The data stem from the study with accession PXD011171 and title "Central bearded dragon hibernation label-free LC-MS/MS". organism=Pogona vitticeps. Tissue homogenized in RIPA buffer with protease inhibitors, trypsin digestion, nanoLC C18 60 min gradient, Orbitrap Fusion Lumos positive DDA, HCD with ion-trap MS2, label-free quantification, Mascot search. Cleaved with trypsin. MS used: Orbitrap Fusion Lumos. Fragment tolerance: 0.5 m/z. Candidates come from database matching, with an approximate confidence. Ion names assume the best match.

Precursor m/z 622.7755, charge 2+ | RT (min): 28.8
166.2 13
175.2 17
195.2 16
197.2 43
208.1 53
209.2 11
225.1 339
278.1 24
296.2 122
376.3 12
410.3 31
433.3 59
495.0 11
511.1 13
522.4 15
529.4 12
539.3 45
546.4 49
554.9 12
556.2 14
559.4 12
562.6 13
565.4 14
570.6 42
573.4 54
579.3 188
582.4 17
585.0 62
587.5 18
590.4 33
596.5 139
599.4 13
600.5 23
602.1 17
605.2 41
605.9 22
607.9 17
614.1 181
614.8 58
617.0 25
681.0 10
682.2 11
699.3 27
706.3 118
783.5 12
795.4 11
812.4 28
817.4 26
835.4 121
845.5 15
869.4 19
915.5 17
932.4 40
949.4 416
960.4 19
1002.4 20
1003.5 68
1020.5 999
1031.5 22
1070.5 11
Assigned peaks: [(433.3, "y4"), (546.4, "y5"), (706.3, "y6"), (835.4, "y7"), (949.4, "y8"), (1020.5, "y9"), (579.3, "y10²⁺"), (225.1, "b2"), (296.2, "b3"), (410.3, "b4"), (539.3, "b5"), (699.3, "b6"), (812.4, "b7"), (869.4, "b8"), (817.4, "y7-H2O"), (932.4, "y8-NH3"), (1002.4, "y9-H2O"), (1003.5, "y9-NH3"), (208.1, "b2-NH3"), (278.1, "b3-H2O"), (197.2, "a2"), (614.1, "precursor-H2O²⁺")]
Top candidate: SHANEC[+57.0215]LGSNR
Probability: 0.99
Modified residues: carbamidomethylation on C6
Molecular formula: C47H77N19O19S
Calculated monoisotopic mass: 1243.5364 Da
Precursor mass error: +0.1 ppm
Matched intensity: 77%
Bond coverage: 8 of 10
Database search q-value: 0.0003
Protein: Peptidyl-glycine alpha-amidating monooxygenase isoform X1 (PAM, A0A6J0TNG8)
Protein positions: 38-48
Organism: Pogona vitticeps
Measured neutral mass: 1243.536 Da